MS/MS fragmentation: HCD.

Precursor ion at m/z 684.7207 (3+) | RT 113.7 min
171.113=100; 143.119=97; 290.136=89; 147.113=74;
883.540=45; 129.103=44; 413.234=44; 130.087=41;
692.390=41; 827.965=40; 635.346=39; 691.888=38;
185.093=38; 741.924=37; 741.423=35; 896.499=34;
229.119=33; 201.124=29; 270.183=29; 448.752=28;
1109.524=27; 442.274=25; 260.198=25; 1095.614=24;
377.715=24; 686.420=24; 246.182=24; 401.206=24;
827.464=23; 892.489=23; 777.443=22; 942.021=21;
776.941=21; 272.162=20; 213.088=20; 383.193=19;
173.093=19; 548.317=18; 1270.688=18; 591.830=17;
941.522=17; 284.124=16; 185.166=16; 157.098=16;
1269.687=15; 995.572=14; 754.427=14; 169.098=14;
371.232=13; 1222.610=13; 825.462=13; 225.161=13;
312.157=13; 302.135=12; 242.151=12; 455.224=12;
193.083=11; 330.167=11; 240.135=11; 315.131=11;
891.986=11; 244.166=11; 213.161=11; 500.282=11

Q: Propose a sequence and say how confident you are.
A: AVVETAVISSPDPVRGEVVK
Confidence: 99%
Other possibilities: none

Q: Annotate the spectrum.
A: y1-H2O 129.10 | y1-NH3 130.09 | a2 143.12 | y1 147.11 | internal-SP-CO 157.10 | b2 171.11 | internal-TA 173.09 | internal-SP 185.09 | internal-VI-CO 185.17 | internal-IS 201.12 | internal-PD 213.09 | internal-VI 213.16 | internal-VE 229.12 | y2 246.18 | b3 270.18 | internal-TAV 272.16 | internal-ETA-H2O 284.12 | internal-ETA 302.14 | internal-DPV 312.16 | internal-VET 330.17 | internal-AVIS 371.23 | internal-VETA 401.21 | y8²⁺ 442.27 | y10²⁺ 548.32 | y11²⁺ 591.83 | y12²⁺ 635.35 | y13²⁺ 691.89 | y13²⁺ isotope 692.39 | y14²⁺ 741.42 | y14²⁺ isotope 741.92 | y15²⁺ 776.94 | y15²⁺ isotope 777.44 | y16²⁺ 827.46 | y16²⁺ isotope 827.97 | y8 883.54 | y17²⁺ 891.99 | y18²⁺ 941.52 | y18²⁺ isotope 942.02 | y10 1095.61 | y12 1269.69 | y12 isotope 1270.69